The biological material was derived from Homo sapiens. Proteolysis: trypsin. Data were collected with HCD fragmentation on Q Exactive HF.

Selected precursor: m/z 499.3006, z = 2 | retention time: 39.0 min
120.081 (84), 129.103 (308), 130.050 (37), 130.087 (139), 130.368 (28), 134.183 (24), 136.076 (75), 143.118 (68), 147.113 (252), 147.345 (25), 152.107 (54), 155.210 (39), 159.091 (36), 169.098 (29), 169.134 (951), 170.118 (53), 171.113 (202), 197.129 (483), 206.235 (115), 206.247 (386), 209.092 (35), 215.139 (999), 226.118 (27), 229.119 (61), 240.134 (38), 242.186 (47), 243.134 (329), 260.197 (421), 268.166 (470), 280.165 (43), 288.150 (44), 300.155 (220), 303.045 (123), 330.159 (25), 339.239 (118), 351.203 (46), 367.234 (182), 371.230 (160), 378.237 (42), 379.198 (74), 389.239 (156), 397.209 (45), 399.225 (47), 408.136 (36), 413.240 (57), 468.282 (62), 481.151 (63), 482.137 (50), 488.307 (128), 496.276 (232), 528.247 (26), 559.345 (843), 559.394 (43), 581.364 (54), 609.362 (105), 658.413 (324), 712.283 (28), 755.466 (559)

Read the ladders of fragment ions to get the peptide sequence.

The neutral mass of the precursor (m/z 499.3006, 2+) is 996.587 Da.

y-ion ladder, read starting at the C-terminus, from H2O plus a proton (19.018):
y1 147.113: +128.095 = K
y2 260.197: +113.084 = L/I
y3 389.239: +129.042 = E
y4 488.307: +99.068 = V
y5 559.345: +71.038 = A
y6 658.413: +99.068 = V
y7 755.466: +97.053 = P
The gap from the last y ion to the whole peptide (MH+) is 242.13, which corresponds to a gap, perhaps E + L/I, or K + N

b series, read from the N-terminus, beginning at a proton (1.007):
b2 243.134: +242.127 = a gap, perhaps E + L/I, or K + N
b? 609.362: +366.228 = an unassigned stretch
Last b ion to MH+ minus water: 370.22 = an unassigned stretch

These steps get as far as {242.127}PVAVELK, leaving the gaps open. L = Leu or Ile.

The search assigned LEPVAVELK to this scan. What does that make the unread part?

242.127 Da is LE, whose residues add up to 242.127.
The peptide's calculated mass is 996.586 Da.

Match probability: 99%
Labelled peaks: {"y1-H2O": 129.103, "y1-NH3": 130.087, "int(VA-CO)": 143.118, "y1": 147.113, "int(PV-CO)": 169.134, "int(VA)": 171.113, "int(PV)": 197.129, "a2": 215.139, "int(VE)": 229.119, "y2-H2O": 242.186, "b2": 243.134, "y2": 260.197, "int(PVA)": 268.166, "int(AVE)": 300.155, "int(PVAV)": 367.234, "y3-H2O": 371.230, "y7^2": 378.237, "y3": 389.239, "int(EPVA)": 397.209, "int(VAVE)": 399.225, "int(AVEL)": 413.240, "y4": 488.307, "int(PVAVE)": 496.276, "y5": 559.345, "a6": 581.364, "b6": 609.362, "y6": 658.413, "y7": 755.466}